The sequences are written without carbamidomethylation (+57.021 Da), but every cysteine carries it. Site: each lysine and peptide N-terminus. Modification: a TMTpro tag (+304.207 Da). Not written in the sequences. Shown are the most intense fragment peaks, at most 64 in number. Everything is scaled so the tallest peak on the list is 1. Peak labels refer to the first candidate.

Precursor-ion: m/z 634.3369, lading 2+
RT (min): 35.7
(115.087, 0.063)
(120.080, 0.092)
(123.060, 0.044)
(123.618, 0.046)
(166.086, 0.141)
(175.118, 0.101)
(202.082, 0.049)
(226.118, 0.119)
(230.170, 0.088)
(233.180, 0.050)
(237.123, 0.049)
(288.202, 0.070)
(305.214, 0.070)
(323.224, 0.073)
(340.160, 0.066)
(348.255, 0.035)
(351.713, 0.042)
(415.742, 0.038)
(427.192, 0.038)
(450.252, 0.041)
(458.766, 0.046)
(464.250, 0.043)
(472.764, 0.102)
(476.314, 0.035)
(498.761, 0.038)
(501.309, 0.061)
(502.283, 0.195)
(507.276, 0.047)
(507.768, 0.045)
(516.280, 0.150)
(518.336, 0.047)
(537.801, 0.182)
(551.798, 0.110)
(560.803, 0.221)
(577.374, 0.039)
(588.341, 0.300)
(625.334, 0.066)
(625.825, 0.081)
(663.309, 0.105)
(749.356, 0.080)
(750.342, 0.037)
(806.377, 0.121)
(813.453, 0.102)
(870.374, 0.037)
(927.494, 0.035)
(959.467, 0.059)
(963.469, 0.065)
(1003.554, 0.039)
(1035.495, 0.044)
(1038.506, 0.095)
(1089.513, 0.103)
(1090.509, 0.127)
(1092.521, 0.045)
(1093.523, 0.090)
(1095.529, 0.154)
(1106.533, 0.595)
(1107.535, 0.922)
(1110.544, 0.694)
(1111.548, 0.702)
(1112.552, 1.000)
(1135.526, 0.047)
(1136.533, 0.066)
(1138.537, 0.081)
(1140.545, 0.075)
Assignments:
* 166.086 = y1
* 237.123 = y2
* 663.309 = y6
* 750.342 = y7
* 518.336 = b2
* 351.713 = b4^2+
* 415.742 = b5^2+
* 472.764 = b6^2+
* 516.280 = b7^2+
* 551.798 = b8^2+
* 501.309 = b2-NH3
* 588.341 = b3-NH3
* 813.453 = b5-NH3
* 927.494 = b6-NH3
* 464.250 = b6-NH3^2+
* 507.276 = b7-H2O^2+
* 507.768 = b7-NH3^2+
* 577.374 = a3
* 625.334 = precursor-H2O^2+
* 625.825 = precursor-NH3^2+
* 340.160 = int. PQN
* 427.192 = int. SPQN
* 120.080 = imm(F)
* 305.214 = intact tag
Sequences that fit:
1. GRSPQNSAF (0.99)
PTMs: only the fixed ones
Calculated monoisotopic mass: 1266.6641 Da
Mass error: -3.9 ppm
Bonds covered: 7 of 8
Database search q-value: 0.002
Protein match: CCN family member 5 (CCN5, O76076)
Residues: 242-250
Measured neutral mass: 1266.659 Da

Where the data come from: In terms of species, the sample is from Homo sapiens. Cleavage enzyme: trypsin. Run on Orbitrap Exploris 480, fragmented with HCD.